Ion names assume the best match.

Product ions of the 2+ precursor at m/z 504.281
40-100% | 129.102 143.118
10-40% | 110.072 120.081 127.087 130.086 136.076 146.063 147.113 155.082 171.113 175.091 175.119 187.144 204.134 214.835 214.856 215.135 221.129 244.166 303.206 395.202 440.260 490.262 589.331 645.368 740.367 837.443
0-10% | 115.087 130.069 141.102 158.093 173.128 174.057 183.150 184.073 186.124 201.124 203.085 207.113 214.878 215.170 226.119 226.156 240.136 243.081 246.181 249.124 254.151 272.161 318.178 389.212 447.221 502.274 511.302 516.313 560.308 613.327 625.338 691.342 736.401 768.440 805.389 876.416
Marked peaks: 147.113 (y1), 389.212 (y4), 490.262 (y5), 589.331 (y6), 736.401 (y7), 837.443 (y8), 171.113 (b2), 272.161 (b3), 129.102 (y1-H2O), 130.086 (y1-NH3), 201.124 (y2-NH3), 254.151 (b3-H2O), 143.118 (a2), 244.166 (a3), 120.081 (imm F)
Putative IDs:
1. AVTFVTGNAK: confident, 99%
Formula: C45H74N12O14
Monoisotopic mass: 1006.5447 Da
Protein: Inosine triphosphate pyrophosphatase (LOC100823793, I1I4F4)
Species: Brachypodium distachyon
Observed mass: 1006.547 Da

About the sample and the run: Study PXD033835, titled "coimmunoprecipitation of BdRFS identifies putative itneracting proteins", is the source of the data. The specimen is from Brachypodium distachyon. Sample conditions: material: leaf; health: healthy; extract: co-immunoprecipitation eluate, in-gel trypsin digest. The peptides come from proteins digested with trypsin. Measured on Q Exactive HF. Peaks come from MaxQuant's processed lists, in which most multiply charged fragments are given as 1+.